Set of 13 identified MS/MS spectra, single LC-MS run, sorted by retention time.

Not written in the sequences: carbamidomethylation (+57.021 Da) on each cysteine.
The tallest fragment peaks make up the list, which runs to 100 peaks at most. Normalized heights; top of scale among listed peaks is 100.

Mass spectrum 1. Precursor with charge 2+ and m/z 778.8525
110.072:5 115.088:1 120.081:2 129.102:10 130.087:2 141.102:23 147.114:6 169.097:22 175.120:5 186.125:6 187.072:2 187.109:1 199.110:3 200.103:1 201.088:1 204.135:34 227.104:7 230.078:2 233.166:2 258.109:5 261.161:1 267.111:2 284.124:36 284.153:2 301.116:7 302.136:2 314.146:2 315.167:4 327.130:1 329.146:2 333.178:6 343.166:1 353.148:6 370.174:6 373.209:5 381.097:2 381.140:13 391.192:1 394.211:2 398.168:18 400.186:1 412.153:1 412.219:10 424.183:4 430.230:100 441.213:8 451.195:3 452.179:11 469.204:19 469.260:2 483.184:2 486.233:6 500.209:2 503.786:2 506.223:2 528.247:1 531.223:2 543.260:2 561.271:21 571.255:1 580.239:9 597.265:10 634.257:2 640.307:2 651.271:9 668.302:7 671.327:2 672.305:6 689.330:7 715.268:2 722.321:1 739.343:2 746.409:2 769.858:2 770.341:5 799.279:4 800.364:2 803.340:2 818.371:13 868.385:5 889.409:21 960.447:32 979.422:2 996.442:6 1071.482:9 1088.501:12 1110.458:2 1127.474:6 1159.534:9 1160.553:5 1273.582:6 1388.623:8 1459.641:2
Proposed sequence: PADNAQAAEQMPEGK
Match confidence: 99%
Alternative assignments: none
Modified residues: none
Organism: Paracoccus denitrificans
Assigned peaks: 430.230 y4; 284.124 b3; 204.135 y2; 960.447 y9; 141.102 a2; 169.097 b2; 889.409 y8; 561.271 y5; 469.204 b5; 398.168 b4; 818.371 y7; 381.140 b4-NH3; 1088.501 y10; 452.179 b5-NH3; 129.102 y1-H2O; 412.219 y4-H2O; 597.265 b6; 651.271 b7-NH3; 1071.482 y10-NH3; 580.239 b6-NH3; 1159.534 y11; 1388.623 y13; 441.213 a5; 689.330 y6; 227.104 PE internal; 668.302 b7; 301.116 ADN internal; 147.114 y1; 996.442 b10; 370.174 a4; 333.178 y3; 186.125 y2-H2O; 1273.582 y12; 672.305 y6-NH3; 1127.474 b11; 770.341 parent-NH3²⁺; 868.385 b9; 258.109 EQ internal; 315.167 y3-H2O; 199.110 PE-CO internal; 451.195 b5-H2O; 1459.641 y14; 1110.458 b11-NH3; 230.078 DN internal; 329.146 AEQ internal; 671.327 y6-H2O; 314.146 NAQ internal; 739.343 b8; 130.087 y1-NH3; 769.858 parent-H2O²⁺; 979.422 b10-NH3; 187.072 AD internal; 543.260 y5-H2O; 800.364 y7-H2O; 640.307 a7; 200.103 AQ internal; 400.186 QAAE internal; 201.088 AE internal; 187.109 y2-NH3

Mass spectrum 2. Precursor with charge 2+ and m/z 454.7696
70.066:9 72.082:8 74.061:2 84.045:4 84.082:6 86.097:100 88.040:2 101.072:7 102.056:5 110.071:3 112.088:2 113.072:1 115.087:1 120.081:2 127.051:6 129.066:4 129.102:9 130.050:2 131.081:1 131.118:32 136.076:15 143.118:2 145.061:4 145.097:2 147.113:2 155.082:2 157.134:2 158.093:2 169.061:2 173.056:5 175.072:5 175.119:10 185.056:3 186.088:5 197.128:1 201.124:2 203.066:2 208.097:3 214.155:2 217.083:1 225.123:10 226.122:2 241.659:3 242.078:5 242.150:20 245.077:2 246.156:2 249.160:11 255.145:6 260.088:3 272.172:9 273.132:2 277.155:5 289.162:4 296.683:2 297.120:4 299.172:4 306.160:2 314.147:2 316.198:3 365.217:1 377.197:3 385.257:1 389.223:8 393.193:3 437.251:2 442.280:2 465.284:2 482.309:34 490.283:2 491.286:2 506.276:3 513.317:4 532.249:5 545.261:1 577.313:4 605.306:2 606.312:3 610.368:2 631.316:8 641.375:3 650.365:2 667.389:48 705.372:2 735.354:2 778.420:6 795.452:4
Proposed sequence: LQGQPLPR
Match confidence: 99%
Alternative assignments: none
Modified residues: none
Organism: Paracoccus denitrificans
Assigned peaks: 86.097 immonium L/I; 667.389 y6; 482.309 y4; 242.150 b2; 225.123 b2-NH3; 175.119 y1; 70.066 immonium P; 272.172 y2; 101.072 immonium Q; 255.145 y2-NH3; 778.420 y7-NH3; 186.088 QG internal; 299.172 b3; 84.045 immonium Q-NH3; 795.452 y7; 241.659 y4²⁺; 506.276 b5-H2O; 112.088 immonium R-NH3; 610.368 y5; 214.155 a2; 314.147 QGQ internal; 465.284 y4-NH3; 158.093 y1-NH3; 650.365 y6-NH3; 385.257 y3

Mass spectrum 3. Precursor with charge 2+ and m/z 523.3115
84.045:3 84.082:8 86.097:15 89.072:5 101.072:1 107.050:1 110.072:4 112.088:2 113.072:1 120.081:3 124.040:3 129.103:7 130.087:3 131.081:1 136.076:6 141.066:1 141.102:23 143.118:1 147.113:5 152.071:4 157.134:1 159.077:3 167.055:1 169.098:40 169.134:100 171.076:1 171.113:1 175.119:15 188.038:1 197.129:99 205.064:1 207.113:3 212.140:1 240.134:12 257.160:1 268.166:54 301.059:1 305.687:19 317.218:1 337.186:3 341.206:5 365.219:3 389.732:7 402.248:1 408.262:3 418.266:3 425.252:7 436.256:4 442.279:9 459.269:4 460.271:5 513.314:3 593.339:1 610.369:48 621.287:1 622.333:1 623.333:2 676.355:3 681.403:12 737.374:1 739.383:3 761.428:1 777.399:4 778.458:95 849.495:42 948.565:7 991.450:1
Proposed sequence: PVAPAPAPAVR
Match confidence: 99%
Alternative assignments: none
Modified residues: none
Organism: Paracoccus denitrificans
Assigned peaks: 169.134 a2; 197.129 b2; 778.458 y8; 268.166 b3; 610.369 y6; 849.495 y9; 169.098 AP internal; 141.102 AP-CO internal; 305.687 y6²⁺; 175.119 y1; 681.403 y7; 240.134 APA internal; 442.279 y4; 389.732 y8²⁺; 948.565 y10; 425.252 y9²⁺; 341.206 y7²⁺; 436.256 b5; 365.219 b4; 513.314 y5; 337.186 APAP internal; 408.262 a5; 112.088 immonium R-NH3; 143.118 VA-CO internal; 171.113 VA internal; 593.339 y6-NH3; 761.428 y8-NH3; 257.160 y5²⁺

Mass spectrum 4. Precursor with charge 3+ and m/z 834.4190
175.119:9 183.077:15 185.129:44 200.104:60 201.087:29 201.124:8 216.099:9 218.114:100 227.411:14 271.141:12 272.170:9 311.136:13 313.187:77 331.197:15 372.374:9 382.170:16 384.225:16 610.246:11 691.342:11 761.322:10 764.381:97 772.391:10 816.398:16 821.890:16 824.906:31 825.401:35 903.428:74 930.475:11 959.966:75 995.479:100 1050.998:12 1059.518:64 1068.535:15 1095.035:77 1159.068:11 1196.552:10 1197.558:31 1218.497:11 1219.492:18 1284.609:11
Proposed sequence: IAQAQALYDSRPSQAEAEAQTPR
Match confidence: 99%
Alternative assignments: none
Modified residues: none
Organism: Paracoccus denitrificans
Assigned peaks: 995.479 y18²⁺; 764.381 y14²⁺; 1095.035 y20²⁺; 313.187 b3; 959.966 y17²⁺; 903.428 y16²⁺; 1059.518 y19²⁺; 200.104 AQ internal; 185.129 b2; 201.087 AE internal; 821.890 y15²⁺; 384.225 b4; 183.077 AE-H2O internal; 271.141 AQA internal; 1050.998 y19-NH3²⁺; 1284.609 y12; 1159.068 y21²⁺; 772.391 y7; 175.119 y1; 272.170 y2; 216.099 SQ internal

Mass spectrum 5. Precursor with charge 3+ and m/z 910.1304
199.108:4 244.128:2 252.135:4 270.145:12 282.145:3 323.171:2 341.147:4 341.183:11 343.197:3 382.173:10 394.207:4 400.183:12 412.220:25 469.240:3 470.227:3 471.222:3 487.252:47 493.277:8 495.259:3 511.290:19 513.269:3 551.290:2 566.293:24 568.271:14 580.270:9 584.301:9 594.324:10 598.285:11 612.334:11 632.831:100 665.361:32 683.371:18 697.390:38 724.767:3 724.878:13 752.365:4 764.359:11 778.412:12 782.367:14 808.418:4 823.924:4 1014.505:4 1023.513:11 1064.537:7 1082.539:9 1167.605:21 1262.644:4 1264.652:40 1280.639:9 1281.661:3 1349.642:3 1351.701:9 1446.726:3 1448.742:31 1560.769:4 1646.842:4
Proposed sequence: PATAAVTAPGTGSPTPSPPSSAQPLPNEK
Match confidence: 90%
Alternative assignments: none
Modified residues: none
Organism: Paracoccus denitrificans
Assigned peaks: 632.831 y12²⁺; 487.252 y4; 1264.652 y12; 697.390 y6; 665.361 b8-H2O; 1448.742 y14; 412.220 b5; 1167.605 y11; 511.290 b6; 683.371 b8; 568.271 PPSSAQ internal; 724.878 y14²⁺; 400.183 PGTGS internal; 270.145 b3; 1023.513 y21²⁺; 341.183 b4; 612.334 b7; 594.324 b7-H2O; 1280.639 b15; 1082.539 b13; 584.301 y11²⁺; 1351.701 y13; 493.277 b6-H2O; 1064.537 b13-H2O; 394.207 b5-H2O; 341.147 PNE internal; 252.135 b3-H2O; 199.108 PT internal; 1262.644 b15-H2O; 808.418 y7-NH3; 823.924 y16²⁺; 1014.505 y21-H2O²⁺; 1646.842 y16; 470.227 y4-NH3; 1446.726 b17-H2O; 469.240 y4-H2O; 282.145 PSP internal; 471.222 PSSAQ internal; 343.197 TAAV internal; 323.171 b4-H2O; 244.128 y4²⁺

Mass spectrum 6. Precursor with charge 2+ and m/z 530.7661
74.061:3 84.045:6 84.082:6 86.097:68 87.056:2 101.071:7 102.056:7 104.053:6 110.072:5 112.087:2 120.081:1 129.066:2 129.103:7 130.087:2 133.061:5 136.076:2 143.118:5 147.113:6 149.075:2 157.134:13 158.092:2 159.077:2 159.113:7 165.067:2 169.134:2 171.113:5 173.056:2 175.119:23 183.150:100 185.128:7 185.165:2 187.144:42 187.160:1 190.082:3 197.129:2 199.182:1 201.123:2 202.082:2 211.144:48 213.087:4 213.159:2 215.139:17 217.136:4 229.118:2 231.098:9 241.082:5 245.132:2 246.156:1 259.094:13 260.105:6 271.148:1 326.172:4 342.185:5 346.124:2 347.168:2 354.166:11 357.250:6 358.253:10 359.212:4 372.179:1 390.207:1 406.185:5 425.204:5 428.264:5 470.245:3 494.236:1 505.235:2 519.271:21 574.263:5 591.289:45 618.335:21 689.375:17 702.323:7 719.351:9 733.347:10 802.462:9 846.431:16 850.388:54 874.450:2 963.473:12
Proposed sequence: PIMQPFGDR
Match confidence: 99%
Alternative assignments: none
Modified residues: none
Organism: Paracoccus denitrificans
Assigned peaks: 183.150 a2; 86.097 immonium L/I; 850.388 y7; 211.144 b2; 591.289 y5; 175.119 y1; 963.473 y8; 719.351 y6; 101.071 immonium Q; 702.323 y6-NH3; 84.045 immonium Q-NH3; 104.053 immonium M; 260.105 MQ internal; 574.263 y5-NH3; 342.185 b3; 217.136 IM-CO internal; 470.245 b4; 173.056 GD internal; 245.132 IM internal; 347.168 y3; 112.087 immonium R-NH3; 158.092 y1-NH3; 494.236 y4; 120.081 immonium F

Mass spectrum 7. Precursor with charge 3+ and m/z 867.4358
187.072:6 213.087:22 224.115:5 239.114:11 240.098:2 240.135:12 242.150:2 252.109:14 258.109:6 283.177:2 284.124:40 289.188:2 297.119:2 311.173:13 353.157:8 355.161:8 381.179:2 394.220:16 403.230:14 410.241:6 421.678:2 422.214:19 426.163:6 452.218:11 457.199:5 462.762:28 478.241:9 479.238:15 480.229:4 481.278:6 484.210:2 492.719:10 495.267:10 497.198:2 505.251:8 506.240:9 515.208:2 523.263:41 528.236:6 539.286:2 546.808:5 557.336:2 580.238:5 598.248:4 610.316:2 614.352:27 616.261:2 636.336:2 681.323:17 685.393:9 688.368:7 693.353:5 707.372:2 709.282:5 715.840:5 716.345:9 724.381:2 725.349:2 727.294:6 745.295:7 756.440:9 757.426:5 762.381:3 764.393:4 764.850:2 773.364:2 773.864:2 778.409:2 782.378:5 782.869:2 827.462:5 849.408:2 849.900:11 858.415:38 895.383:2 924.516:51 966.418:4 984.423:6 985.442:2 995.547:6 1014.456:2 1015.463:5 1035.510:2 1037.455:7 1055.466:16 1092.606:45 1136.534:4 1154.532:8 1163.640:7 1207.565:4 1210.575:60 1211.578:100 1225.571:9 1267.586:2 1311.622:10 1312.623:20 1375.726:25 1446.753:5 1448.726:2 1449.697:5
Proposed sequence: EQGEATEPAAAVAPDAPAPAAAPVEAAK
Match confidence: 99%
Alternative assignments: none
Modified residues: none
Organism: Paracoccus denitrificans
Assigned peaks: 924.516 y10; 1092.606 y12; 284.124 APD internal; 462.762 y10²⁺; 614.352 y6; 1375.726 y15; 1055.466 b11; 311.173 PAAA internal; 240.135 PAA internal; 452.218 PDAPA internal; 685.393 y7; 1225.571 b13; 1154.532 b12; 355.161 APDA internal; 745.295 b7; 688.368 y15²⁺; 1163.640 y13; 1037.455 b11-H2O; 995.547 y11; 727.294 b7-H2O; 984.423 b10; 258.109 b2; 410.241 PAAAV internal; 481.278 PAAAVA internal; 426.163 b4-H2O; 546.808 y12²⁺; 827.462 y9; 1446.753 y16; 1136.534 b12-H2O; 1207.565 b13-H2O; 598.248 b6-H2O; 966.418 b10-H2O; 497.198 b5-H2O; 240.098 b2-H2O; 381.179 PDAP internal; 297.119 b3-H2O; 242.150 AAV internal; 289.188 y3; 616.261 b6; 895.383 b9-H2O; 515.208 b5

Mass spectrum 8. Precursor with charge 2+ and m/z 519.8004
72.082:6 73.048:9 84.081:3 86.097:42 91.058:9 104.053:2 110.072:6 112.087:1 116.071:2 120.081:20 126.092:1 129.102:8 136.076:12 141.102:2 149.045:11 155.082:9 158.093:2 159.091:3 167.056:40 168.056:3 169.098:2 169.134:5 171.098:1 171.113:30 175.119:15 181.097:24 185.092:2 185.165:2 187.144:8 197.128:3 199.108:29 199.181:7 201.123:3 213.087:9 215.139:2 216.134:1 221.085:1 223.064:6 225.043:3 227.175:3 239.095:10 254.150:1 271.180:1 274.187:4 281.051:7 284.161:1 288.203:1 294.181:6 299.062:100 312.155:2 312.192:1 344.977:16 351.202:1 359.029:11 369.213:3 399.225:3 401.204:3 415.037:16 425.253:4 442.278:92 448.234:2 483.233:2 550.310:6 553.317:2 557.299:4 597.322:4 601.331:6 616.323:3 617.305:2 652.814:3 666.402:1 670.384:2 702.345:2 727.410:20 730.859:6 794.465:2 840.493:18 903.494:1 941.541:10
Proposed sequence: PTIGLDPGIR
Match confidence: 99%
Alternative assignments: none
Modified residues: none
Organism: Paracoccus denitrificans
Assigned peaks: 442.278 y4; 86.097 immonium L/I; 171.113 a2; 199.108 b2; 181.097 b2-H2O; 727.410 y7; 840.493 y8; 175.119 y1; 941.541 y9; 155.082 PG internal; 213.087 DP internal; 187.144 TI-CO internal; 294.181 b3-H2O; 425.253 y4-NH3; 597.322 b6; 557.299 y5; 197.128 TI-H2O internal; 399.225 IGLD internal; 369.213 b4; 670.384 y6; 158.093 y1-NH3; 215.139 TI internal; 185.092 DP-CO internal; 351.202 b4-H2O; 288.203 y2; 312.192 b3; 112.087 immonium R-NH3

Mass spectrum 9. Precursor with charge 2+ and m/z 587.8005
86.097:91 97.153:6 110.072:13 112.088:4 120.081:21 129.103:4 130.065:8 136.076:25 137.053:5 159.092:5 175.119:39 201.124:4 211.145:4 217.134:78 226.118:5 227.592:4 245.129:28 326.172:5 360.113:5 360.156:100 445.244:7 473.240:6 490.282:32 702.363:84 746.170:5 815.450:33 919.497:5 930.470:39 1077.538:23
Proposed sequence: PFDLPDLMAR
Match confidence: 99%
Alternative assignments: none
Modified residues: none
Organism: Paracoccus denitrificans
Assigned peaks: 360.156 b3; 86.097 immonium L/I; 702.363 y6; 217.134 a2; 930.470 y8; 175.119 y1; 815.450 y7; 490.282 y4; 245.129 b2; 1077.538 y9; 120.081 immonium F; 445.244 a4; 473.240 b4; 326.172 DLP internal; 211.145 LP internal; 112.088 immonium R-NH3

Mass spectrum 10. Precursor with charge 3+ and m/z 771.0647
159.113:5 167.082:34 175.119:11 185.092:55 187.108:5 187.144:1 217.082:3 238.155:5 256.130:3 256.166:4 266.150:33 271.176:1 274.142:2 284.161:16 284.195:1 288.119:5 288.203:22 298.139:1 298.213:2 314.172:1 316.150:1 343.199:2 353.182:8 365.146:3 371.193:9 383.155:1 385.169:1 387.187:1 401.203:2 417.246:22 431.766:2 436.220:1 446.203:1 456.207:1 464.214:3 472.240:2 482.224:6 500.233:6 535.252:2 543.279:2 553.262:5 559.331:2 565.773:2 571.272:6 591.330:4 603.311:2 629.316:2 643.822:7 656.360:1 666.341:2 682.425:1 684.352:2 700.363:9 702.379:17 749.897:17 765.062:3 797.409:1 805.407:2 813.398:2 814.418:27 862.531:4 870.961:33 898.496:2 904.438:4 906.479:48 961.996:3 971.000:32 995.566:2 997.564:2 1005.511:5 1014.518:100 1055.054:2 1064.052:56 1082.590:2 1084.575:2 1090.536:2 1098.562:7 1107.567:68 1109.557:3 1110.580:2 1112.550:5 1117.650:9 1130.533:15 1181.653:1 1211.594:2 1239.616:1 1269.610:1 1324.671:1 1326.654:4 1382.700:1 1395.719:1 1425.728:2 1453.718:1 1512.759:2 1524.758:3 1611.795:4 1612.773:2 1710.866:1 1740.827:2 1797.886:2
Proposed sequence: PSVSEALEVLRPESDVADELR
Match confidence: 99%
Alternative assignments: none
Modified residues: none
Organism: Paracoccus denitrificans
Assigned peaks: 1014.518 y18²⁺; 1107.567 y20²⁺; 1064.052 y19²⁺; 185.092 b2; 906.479 y16²⁺; 167.082 b2-H2O; 870.961 y15²⁺; 266.150 b3-H2O; 971.000 y17²⁺; 814.418 y14²⁺; 417.246 y3; 288.203 y2; 749.897 y13²⁺; 702.379 y6; 284.161 b3; 1130.533 y10; 175.119 y1; 700.363 y12²⁺; 371.193 b4; 353.182 b4-H2O; 643.822 y11²⁺; 1098.562 y20-H2O²⁺; 482.224 b5-H2O; 500.233 b5; 571.272 b6; 1005.511 y18-H2O²⁺; 553.262 b6-H2O; 288.119 SEA internal; 159.113 SV-CO internal; 187.108 SV internal; 591.330 b11²⁺; 256.166 a3; 904.438 y8; 961.996 y17-H2O²⁺; 256.130 SVS-H2O internal; 765.062 parent-H2O³⁺; 217.082 SE internal; 813.398 b8; 543.279 a6; 274.142 SVS internal; 343.199 a4; 603.311 y5; 666.341 b7-H2O; 805.407 b15²⁺; 1055.054 y19-H2O²⁺; 684.352 b7; 472.240 a5; 401.203 SEAL internal; 565.773 y10²⁺; 1382.700 y12-NH3; 656.360 a7; 387.187 VSEA internal; 1269.610 y11-NH3; 271.176 y2-NH3; 298.139 VSE-H2O internal; 314.172 EAL internal; 1181.653 b11; 316.150 VSE internal

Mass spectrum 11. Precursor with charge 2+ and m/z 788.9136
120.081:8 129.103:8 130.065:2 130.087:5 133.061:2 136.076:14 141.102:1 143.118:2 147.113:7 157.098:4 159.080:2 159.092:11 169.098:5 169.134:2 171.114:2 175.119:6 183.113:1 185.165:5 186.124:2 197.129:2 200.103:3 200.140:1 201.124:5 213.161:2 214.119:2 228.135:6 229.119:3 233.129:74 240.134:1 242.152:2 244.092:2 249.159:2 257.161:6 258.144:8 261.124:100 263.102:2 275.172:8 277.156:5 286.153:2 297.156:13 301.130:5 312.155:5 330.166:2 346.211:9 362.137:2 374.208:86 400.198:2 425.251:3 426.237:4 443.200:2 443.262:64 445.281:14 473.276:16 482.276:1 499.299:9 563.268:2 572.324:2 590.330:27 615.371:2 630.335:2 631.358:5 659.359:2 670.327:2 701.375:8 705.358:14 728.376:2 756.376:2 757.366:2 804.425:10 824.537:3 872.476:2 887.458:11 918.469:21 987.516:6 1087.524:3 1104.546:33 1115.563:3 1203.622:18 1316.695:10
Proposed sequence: PYLVWNVDFPAQK
Match confidence: 99%
Alternative assignments: none
Modified residues: none
Organism: Paracoccus denitrificans
Assigned peaks: 261.124 b2; 374.208 b3; 233.129 a2; 443.262 y4; 1104.546 y9; 590.330 y5; 918.469 y8; 1203.622 y10; 473.276 b4; 136.076 immonium Y; 705.358 y6; 445.281 a4; 297.156 PAQ internal; 159.092 immonium W; 804.425 y7; 1316.695 y11; 346.211 y3; 275.172 y2; 258.144 y2-NH3; 120.081 immonium F; 129.103 y1-H2O; 147.113 y1; 257.161 y2-H2O; 301.130 WN internal; 130.087 y1-NH3; 631.358 a5; 277.156 YL internal; 185.165 LV-CO internal; 169.098 PA internal; 426.237 y4-NH3; 425.251 y4-H2O; 1087.524 y9-NH3; 200.103 AQ internal; 872.476 b7; 249.159 YL-CO internal; 400.198 VWN internal; 286.153 VW internal; 659.359 b5; 213.161 LV internal; 756.376 b6-NH3; 263.102 DF internal; 186.124 NV-CO internal; 214.119 NV internal; 141.102 PA-CO internal

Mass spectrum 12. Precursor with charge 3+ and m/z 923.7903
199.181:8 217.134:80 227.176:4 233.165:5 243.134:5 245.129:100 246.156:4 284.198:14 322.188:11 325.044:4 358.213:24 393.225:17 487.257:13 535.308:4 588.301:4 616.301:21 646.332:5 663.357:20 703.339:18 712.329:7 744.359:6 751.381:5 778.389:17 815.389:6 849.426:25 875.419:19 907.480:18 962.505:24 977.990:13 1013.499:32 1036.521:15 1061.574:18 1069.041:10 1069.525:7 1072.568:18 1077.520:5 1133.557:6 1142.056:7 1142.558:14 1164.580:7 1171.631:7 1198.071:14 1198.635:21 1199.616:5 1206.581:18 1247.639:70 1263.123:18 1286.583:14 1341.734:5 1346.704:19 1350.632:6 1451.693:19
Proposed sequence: PFIEEQAGADLDHVGEVLADQAAFAR
Match confidence: 99%
Alternative assignments: none
Modified residues: none
Organism: Paracoccus denitrificans
Assigned peaks: 245.129 b2; 217.134 a2; 1247.639 y12; 1013.499 y20²⁺; 849.426 y8; 962.505 y9; 358.213 b3; 616.301 b5; 663.357 y6; 1346.704 y13; 1061.574 y10; 1263.123 y24²⁺; 1206.581 y23²⁺; 778.389 y7; 393.225 y3; 1286.583 b12; 284.198 VLA internal; 1142.558 y22²⁺ isotope; 1198.071 y23-NH3²⁺; 487.257 b4; 977.990 y19²⁺; 712.329 b13²⁺; 1142.056 y22²⁺; 815.389 b7; 1133.557 y22-NH3²⁺; 744.359 b6; 1077.520 y21²⁺; 243.134 IE internal; 646.332 y6-NH3; 246.156 y2; 588.301 a5; 535.308 y5

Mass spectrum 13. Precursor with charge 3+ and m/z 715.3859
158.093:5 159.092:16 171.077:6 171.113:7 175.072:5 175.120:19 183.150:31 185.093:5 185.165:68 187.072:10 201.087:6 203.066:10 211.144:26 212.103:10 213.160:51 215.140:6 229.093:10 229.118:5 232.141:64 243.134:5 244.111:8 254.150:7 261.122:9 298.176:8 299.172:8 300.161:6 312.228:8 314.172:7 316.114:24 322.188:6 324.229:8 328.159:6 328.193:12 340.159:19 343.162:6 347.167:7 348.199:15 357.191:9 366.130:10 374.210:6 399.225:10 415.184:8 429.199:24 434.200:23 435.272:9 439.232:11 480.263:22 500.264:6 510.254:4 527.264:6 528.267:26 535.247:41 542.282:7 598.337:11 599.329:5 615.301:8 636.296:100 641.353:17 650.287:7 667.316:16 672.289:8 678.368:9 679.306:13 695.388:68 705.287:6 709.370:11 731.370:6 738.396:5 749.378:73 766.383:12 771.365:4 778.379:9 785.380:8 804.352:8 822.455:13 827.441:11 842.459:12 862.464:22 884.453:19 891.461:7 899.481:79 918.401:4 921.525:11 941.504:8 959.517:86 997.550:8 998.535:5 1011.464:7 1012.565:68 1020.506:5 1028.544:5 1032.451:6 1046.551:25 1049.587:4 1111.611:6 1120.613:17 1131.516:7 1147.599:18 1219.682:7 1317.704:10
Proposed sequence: VLDAEIWGLTSPLLTTSDGR
Match confidence: 90%
Alternative assignments: none
Modified residues: none
Organism: Paracoccus denitrificans
Assigned peaks: 636.296 y6; 959.517 y9; 749.378 y7; 185.165 a2; 232.141 y2; 213.160 b2; 535.247 y5; 183.150 PL-CO internal; 528.267 b5; 211.144 PL internal; 1046.551 y10; 316.114 DAE internal; 429.199 LDAE internal; 434.200 y4; 480.263 y9²⁺; 862.464 y8; 884.453 b8; 175.120 y1; 1147.599 y11; 641.353 b6; 159.092 immonium W; 709.370 parent-H2O³⁺; 1317.704 y13; 399.225 b4; 203.066 SD internal; 187.072 DA internal; 357.191 IWG internal; 941.504 y9-H2O; 298.176 SPL internal; 324.229 PLL internal; 171.113 GL internal; 314.172 AEI internal; 347.167 y3; 201.087 AE internal; 731.370 y7-H2O; 215.140 LT internal; 243.134 EI internal; 158.093 y1-NH3; 1028.544 y10-H2O; 229.118 LD internal; 185.093 SP internal; 175.072 SD-CO internal; 510.254 b5-H2O

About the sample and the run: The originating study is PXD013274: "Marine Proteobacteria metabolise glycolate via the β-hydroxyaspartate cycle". The origin of the sample is Paracoccus denitrificans PD1222. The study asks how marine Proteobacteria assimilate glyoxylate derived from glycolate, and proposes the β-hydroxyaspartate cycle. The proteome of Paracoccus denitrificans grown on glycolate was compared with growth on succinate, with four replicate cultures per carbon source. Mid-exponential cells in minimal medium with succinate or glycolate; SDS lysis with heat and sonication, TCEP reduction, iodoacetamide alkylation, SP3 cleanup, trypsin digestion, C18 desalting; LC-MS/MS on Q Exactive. Protease used: trypsin. Measured on Q Exactive.